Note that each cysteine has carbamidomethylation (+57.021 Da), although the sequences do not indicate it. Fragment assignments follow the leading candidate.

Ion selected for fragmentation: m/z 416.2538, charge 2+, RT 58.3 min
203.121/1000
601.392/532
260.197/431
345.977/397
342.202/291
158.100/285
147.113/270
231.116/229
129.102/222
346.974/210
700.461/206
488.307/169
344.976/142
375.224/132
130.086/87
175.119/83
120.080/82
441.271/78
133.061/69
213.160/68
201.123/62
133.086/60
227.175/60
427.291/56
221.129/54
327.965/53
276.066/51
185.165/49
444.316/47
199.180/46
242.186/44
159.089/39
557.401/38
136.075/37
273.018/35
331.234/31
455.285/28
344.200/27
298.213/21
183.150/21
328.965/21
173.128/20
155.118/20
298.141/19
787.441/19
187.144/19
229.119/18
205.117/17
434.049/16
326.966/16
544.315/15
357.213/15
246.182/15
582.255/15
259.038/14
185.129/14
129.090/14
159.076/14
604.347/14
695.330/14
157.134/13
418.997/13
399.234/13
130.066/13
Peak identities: 147.113 = y1, 260.197 = y2, 375.224 = y3, 488.307 = y4, 601.392 = y5, 700.461 = y6, 231.116 = b2, 344.200 = b3, 129.102 = y1-H2O, 130.086 = y1-NH3, 242.186 = y2-H2O, 357.213 = y3-H2O, 203.121 = a2, 185.165 = VI-CO internal, 199.180 = IL-CO internal, 201.123 = LD-CO internal, 213.160 = VI internal, 227.175 = IL internal, 229.119 = LD internal, 342.202 = ILD internal, 441.271 = VILD internal, 455.285 = ILDI internal
Ranked matches:
#1 MVILDIK (confidence 0.99)
Formula: C38H70N8O10S
Explained intensity: 65%
Bonds covered: 6 of 6
Neutral mass: 830.493 Da
Termini: one end was not made by the enzyme
Residues the ladder does not order: none

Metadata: Taxon: Dicentrarchus labrax. Experimental condition: material: blood serum. Enzyme: trypsin. For these measurements the instrument was Orbitrap Exploris 480.